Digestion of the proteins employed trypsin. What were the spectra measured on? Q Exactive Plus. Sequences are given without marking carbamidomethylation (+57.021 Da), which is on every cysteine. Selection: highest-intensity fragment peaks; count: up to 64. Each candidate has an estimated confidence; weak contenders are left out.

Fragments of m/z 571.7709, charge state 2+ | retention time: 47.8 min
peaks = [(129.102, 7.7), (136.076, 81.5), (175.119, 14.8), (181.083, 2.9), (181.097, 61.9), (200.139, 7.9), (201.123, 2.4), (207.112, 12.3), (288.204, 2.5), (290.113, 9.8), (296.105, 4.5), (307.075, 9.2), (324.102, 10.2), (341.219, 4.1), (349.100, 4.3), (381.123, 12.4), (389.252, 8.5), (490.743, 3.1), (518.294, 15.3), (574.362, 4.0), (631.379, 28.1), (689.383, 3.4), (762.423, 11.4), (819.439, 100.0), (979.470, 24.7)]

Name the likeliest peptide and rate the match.
YCGMLETIR
Reliability: 99%

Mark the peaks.
136.076 imm. Y, 175.119 y1, 288.204 y2, 296.105 a2, 324.102 b2, 349.100 int. CGM, 381.123 b3, 389.252 y3, 518.294 y4, 631.379 y5, 762.423 y6, 819.439 y7, 979.470 y8

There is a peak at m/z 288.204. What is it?
m/z 288.204 represents y2, namely the last 2 residues (IR), charge 1+.

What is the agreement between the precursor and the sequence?
The calculated m/z equals 571.7703; accordingly, the error equals +1.1 ppm.